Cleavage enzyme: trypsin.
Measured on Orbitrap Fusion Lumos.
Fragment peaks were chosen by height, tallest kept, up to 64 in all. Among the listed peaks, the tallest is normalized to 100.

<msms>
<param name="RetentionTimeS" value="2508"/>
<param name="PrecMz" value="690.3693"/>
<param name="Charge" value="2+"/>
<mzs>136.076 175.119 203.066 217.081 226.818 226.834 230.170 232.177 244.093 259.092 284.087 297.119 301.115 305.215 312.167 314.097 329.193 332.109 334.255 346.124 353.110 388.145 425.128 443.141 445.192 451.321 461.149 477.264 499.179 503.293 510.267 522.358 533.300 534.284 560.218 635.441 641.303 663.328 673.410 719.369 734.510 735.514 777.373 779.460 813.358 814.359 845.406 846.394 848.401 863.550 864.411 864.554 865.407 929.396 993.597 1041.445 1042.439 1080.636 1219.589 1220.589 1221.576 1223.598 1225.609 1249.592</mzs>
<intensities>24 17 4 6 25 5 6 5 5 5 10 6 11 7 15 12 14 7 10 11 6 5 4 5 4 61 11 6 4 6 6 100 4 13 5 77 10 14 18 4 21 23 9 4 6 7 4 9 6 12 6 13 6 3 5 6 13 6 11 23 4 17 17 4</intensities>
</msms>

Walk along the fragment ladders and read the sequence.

In neutral form, the 2+ precursor at m/z 690.3693 has a mass of 1378.724 Da.

The y ions, taken from the C-terminus, build up from water plus a proton (19.018):
y1 451.321: +432.303 = K(+304.21)
y2 522.358: +71.037 = A
y3 635.441: +113.083 = L/I
y4 734.510: +99.069 = V
y5 863.550: +129.040 = E
Last y ion to MH+: 516.18 = an unassigned stretch

Reading the b ions from the N-terminus, with a proton (1.007) as the start:
b 301.115: +300.108 = maybe H + Y, or N + W; order not shown
b 388.145: +87.030 = S

Given the precursor mass, the b ion at 388.145 and the y ion at 863.550 break bonds that are 129.04 apart: E

Partial sequence: (300.108 Da)SEEVLAK(tmtpro). Each L may be isoleucine.

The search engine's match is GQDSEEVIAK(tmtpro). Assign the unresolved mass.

300.108 Da is GQD, whose residues add up to 300.107.
Total: 1378.726 Da calculated, 1378.724 Da from the precursor.

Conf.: 99%
Peak annotations:
451.321 y1
522.358 y2
635.441 y3
734.510 y4
863.550 y5
301.115 b3
388.145 b4
284.087 b3-NH3
499.179 b5-H2O
314.097 int. DSE-H2O
332.109 int. DSE
346.124 int. SEE
445.192 int. SEEV
461.149 int. DSEE
305.215 intact tag
864.554 y5 13C